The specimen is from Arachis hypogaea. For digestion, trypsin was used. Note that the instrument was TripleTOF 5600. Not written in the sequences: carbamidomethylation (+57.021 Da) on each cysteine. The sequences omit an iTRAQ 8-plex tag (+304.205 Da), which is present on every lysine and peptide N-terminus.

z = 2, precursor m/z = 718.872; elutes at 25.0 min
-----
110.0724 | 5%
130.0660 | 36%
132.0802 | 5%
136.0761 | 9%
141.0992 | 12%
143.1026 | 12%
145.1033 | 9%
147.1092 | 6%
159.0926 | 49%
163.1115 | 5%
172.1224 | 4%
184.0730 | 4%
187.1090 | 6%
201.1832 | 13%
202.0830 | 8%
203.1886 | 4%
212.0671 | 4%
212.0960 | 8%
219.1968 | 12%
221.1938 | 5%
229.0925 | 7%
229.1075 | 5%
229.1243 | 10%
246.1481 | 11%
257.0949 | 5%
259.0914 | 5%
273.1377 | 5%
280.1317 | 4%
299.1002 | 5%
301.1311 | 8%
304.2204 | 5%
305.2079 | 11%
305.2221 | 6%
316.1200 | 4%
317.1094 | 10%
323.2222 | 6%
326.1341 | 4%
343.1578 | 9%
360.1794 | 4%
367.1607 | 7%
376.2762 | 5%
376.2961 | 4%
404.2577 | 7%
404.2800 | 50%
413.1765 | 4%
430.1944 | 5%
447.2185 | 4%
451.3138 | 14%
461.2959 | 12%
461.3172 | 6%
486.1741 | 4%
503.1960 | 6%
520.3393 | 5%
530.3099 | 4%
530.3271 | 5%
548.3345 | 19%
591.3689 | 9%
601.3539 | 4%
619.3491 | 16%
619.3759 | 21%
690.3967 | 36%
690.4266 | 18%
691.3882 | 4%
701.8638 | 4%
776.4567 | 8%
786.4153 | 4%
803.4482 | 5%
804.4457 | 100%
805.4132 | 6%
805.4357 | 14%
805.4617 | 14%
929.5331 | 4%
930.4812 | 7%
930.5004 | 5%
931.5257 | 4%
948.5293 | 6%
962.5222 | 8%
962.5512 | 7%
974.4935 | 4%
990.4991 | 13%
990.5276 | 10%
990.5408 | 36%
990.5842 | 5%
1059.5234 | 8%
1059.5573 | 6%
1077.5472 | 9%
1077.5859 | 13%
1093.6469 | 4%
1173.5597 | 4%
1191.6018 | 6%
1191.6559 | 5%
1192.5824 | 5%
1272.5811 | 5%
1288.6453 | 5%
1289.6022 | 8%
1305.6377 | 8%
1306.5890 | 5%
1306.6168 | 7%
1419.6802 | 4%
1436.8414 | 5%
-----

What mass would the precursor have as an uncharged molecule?
1435.729 Da, i.e. (m/z − 1.00728) × 2.

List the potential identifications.
#1 VGSAANWSNNI, probability 99%

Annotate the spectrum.
159.09	immonium W
246.15	y2
343.16	y3-NH3
404.28	b1
430.19	y4-NH3
447.22	y4
461.30	b2
520.34	a3
530.33	b3-H2O
548.33	b3
601.35	b4-H2O
619.38	b4
690.40	b5
776.46	a6
804.45	b6
990.53	b7
1059.56	b8-H2O
1077.55	b8
1191.60	b9
1288.65	b10-NH3
1305.64	b10